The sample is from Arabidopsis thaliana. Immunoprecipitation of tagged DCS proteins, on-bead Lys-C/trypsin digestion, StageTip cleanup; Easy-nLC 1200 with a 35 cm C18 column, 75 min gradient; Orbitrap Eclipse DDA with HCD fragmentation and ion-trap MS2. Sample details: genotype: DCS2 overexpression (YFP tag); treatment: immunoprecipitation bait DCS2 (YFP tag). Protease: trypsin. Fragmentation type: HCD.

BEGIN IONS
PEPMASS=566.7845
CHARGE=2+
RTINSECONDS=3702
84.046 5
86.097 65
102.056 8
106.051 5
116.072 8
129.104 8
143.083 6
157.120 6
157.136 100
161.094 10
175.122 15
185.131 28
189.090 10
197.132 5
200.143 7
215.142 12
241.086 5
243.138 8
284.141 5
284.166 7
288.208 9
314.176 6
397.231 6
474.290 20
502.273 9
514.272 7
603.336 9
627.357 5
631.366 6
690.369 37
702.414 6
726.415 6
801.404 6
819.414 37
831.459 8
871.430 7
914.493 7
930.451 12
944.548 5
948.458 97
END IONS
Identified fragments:
175.12: y1
288.21: y2
474.29: y3
603.34: y4
690.37: y5
819.41: y6
948.46: y7
185.13: b2
314.18: b3
801.40: y6-H2O
930.45: y7-H2O
157.14: a2
215.14: internal-IE-CO
243.14: internal-IE
84.05: E-H2O immonium
86.10: L/I immonium
102.06: E immonium
Call: AIEESEWLR - almost certain, 99%
Modified residues: none
Elemental formula: C50H77N13O17
Calculated mass: 1131.5560 Da
Precursor error: -1.4 ppm
Intensity explained: 76%
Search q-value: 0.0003
Precursor neutral mass: 1131.554 Da
Residues the ladder does not order: A1-I2